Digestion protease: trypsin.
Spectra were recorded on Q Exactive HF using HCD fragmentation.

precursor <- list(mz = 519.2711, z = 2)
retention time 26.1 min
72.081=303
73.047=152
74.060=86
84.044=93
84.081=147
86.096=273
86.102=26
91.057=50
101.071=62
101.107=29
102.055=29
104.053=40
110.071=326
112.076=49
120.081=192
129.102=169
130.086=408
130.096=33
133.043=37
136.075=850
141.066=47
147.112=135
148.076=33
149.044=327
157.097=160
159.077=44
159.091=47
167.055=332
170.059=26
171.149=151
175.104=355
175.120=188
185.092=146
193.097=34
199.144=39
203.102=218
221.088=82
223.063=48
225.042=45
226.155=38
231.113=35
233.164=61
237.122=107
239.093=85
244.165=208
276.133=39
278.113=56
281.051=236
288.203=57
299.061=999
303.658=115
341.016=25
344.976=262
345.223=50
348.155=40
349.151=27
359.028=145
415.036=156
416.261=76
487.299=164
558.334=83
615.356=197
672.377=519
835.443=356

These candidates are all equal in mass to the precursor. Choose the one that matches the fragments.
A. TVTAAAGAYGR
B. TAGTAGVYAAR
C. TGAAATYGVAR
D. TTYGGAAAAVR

D = TTYGGAAAAVR.

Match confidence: very strong
Assignments: 136.075 = imm(Y) | 672.377 = y8 | 835.443 = y9 | 175.104 = a2 | 72.081 = imm(V) | 203.102 = b2 | 615.356 = y7 | 175.120 = y1 | 487.299 = y5 | 185.092 = b2-H2O | 74.060 = a1 | 558.334 = y6 | 416.261 = y4 | 278.113 = int(YGG) | 345.223 = y3 | 348.155 = b3-H2O | 349.151 = int(YGGA)